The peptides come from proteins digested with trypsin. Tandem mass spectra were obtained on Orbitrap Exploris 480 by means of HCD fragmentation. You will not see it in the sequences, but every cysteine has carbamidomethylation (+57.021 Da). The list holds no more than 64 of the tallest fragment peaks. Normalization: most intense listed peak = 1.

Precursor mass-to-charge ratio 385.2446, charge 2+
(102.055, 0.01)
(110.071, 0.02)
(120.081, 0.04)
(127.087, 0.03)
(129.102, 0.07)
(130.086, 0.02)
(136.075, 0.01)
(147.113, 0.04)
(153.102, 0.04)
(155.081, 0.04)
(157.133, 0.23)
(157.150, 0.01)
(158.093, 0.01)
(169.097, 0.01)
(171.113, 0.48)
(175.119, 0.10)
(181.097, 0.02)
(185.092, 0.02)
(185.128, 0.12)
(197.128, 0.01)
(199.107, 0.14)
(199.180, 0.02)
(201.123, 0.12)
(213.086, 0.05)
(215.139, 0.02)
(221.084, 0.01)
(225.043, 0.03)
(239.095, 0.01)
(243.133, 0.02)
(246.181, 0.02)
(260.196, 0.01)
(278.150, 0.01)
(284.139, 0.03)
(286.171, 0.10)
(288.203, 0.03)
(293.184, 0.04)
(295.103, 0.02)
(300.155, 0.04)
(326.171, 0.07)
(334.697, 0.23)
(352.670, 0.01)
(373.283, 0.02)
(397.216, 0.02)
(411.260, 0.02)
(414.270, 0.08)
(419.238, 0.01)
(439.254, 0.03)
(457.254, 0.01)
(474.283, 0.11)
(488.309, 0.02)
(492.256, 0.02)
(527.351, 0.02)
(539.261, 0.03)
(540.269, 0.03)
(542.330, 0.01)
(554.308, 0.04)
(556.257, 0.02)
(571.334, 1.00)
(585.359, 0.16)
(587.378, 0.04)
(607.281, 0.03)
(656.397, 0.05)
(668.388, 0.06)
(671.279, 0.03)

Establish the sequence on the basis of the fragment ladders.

Precursor neutral mass is 768.475 Da (m/z 385.2446, charge state 2+).

In the y series, reading runs from the C-terminus and begins at water plus a proton (19.018):
y1 147.113: +128.095 = K
y2 260.196: +113.083 = L/I
y3 373.283: +113.087 = L/I
y4 488.309: +115.026 = D
y5 585.359: +97.050 = P
y6 656.397: +71.038 = A
What is left from the last y ion to MH+: 113.08 = L/I

The peptide that matches is IAPDLLK, with a calculated mass of 768.475 Da. The masses do not tell L from I, so that choice is not read from the ladders.

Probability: 95%
Ions assigned:
147.113 → y(1)
260.196 → y(2)
373.283 → y(3)
488.309 → y(4)
585.359 → y(5)
293.184 → y(5)²⁺
656.397 → y(6)
185.128 → b(2)
129.102 → y(1)-H2O
130.086 → y(1)-NH3
157.133 → a(2)